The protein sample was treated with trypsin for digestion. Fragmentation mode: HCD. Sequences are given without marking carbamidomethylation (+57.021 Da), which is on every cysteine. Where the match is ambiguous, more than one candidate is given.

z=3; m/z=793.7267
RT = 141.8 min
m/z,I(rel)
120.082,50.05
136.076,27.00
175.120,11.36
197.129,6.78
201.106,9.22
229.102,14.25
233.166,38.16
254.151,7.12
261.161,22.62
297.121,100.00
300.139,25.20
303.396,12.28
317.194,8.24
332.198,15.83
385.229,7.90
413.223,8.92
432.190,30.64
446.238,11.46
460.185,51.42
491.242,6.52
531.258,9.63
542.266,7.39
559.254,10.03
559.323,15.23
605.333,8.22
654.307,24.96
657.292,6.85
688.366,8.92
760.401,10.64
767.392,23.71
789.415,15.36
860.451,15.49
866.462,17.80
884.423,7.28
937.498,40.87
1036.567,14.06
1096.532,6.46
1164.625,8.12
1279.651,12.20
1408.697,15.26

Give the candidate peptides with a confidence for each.
[Gln->pyro-Glu]-QGQYVPMAIEDQVAVIYCGVR [0.99]

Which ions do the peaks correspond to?
297.121 b3, 460.185 b4, 937.498 y8, 432.190 a4, 136.076 imm(Y), 300.139 int(PMA), 654.307 y5, 767.392 y6, 866.462 y7, 1408.697 y12, 229.102 int(PM), 1036.567 y9, 1279.651 y11, 175.120 y1, 559.254 b5, 531.258 a5, 201.106 int(PM-CO), 413.223 int(PMAI), 1164.625 y10, 542.266 int(PMAIE), 657.292 int(PMAIED), 197.129 int(VP), 491.242 y4
Probably co-isolated: KQFGDAIYNFQSMQHQIATVATEIEAAR [z=4] - 317.194 y3, 446.238 y4, 559.323 y5, 688.366 y6, 760.401 b7, 789.415 y7, 860.451 y8